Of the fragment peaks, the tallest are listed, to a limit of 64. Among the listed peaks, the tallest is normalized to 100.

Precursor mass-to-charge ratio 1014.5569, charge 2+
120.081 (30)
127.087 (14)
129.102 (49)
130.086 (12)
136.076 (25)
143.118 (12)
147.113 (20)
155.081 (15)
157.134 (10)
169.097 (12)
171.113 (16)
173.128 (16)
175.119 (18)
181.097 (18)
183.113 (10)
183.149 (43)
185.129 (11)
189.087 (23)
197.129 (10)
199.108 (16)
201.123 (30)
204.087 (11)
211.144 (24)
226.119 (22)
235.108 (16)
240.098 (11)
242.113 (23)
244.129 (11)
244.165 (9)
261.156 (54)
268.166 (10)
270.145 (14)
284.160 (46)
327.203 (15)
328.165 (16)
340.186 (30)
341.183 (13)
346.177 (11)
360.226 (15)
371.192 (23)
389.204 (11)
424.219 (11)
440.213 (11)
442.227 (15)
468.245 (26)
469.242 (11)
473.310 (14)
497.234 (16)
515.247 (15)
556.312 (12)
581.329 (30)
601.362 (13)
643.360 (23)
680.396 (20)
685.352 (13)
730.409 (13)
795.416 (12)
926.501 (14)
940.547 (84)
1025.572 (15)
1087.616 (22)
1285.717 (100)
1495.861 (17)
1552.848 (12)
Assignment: TSLSSGPLPTFPLEQLVNK, 99%
PTMs: none
Chemical formula: C92H150N22O29
Monoisotopic mass: 2027.0939 Da
Bond coverage: 12 of 18
From protein: Villin-1 (Vil1, Q62468)
Neutral mass: 2027.099 Da
Cleavage: one end was not made by the enzyme
Residues the ladder does not order: T1-S2, L3-S4, S5-G6, P7-L8, P9-T10, P12-L13
Assigned peaks:
120.081 (30) <Imm-F>
127.087 (14) <internal GP-CO>
129.102 (49) <y1-H2O>
130.086 (12) <y1-NH3>
136.076 (25) <unknown>
143.118 (12) <unknown>
147.113 (20) <y1>
155.081 (15) <internal GP>
157.134 (10) <unknown>
169.097 (12) <unknown>
171.113 (16) <internal PT-CO>
173.128 (16) <internal SL-CO>
175.119 (18) <unknown>
181.097 (18) <internal PT-H2O>
183.113 (10) <internal SL-H2O>
183.149 (43) <internal PL-CO>
185.129 (11) <unknown>
189.087 (23) <b2>
197.129 (10) <unknown>
199.108 (16) <internal PT>
201.123 (30) <internal SL>
204.087 (11) <unknown>
211.144 (24) <internal PL>
226.119 (22) <unknown>
235.108 (16) <unknown>
240.098 (11) <unknown>
242.113 (23) <internal SGP>
244.129 (11) <y2-NH3>
244.165 (9) <unknown>
261.156 (54) <y2>
268.166 (10) <internal GPL>
270.145 (14) <unknown>
284.160 (46) <b3-H2O>
327.203 (15) <internal LVN>
328.165 (16) <internal PTF-H2O>
340.186 (30) <internal PLE>
341.183 (13) <unknown>
346.177 (11) <internal PTF>
360.226 (15) <y3>
371.192 (23) <b4-H2O>
389.204 (11) <b4>
424.219 (11) <unknown>
440.213 (11) <unknown>
442.227 (15) <unknown>
468.245 (26) <internal PLEQ>
469.242 (11) <unknown>
473.310 (14) <y4>
497.234 (16) <unknown>
515.247 (15) <b6-H2O>
556.312 (12) <internal PLPTF>
581.329 (30) <internal PLEQL>
601.362 (13) <y5>
643.360 (23) <y11 2+>
680.396 (20) <internal PLEQLV>
685.352 (13) <internal PTFPLE>
730.409 (13) <y6>
795.416 (12) <unknown>
926.501 (14) <unknown>
940.547 (84) <y8>
1025.572 (15) <unknown>
1087.616 (22) <y9>
1285.717 (100) <y11>
1495.861 (17) <y13>
1552.848 (12) <unknown>

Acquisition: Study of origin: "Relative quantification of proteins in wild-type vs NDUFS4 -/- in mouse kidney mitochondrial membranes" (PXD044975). Derived from Mus musculus. Sample details: material: kidney mitochondrial membranes; genotype: wild type; health: healthy; time: age 4-5 weeks. The digestion used trypsin. For these measurements the instrument was Q Exactive HF and fragmentation was done by HCD.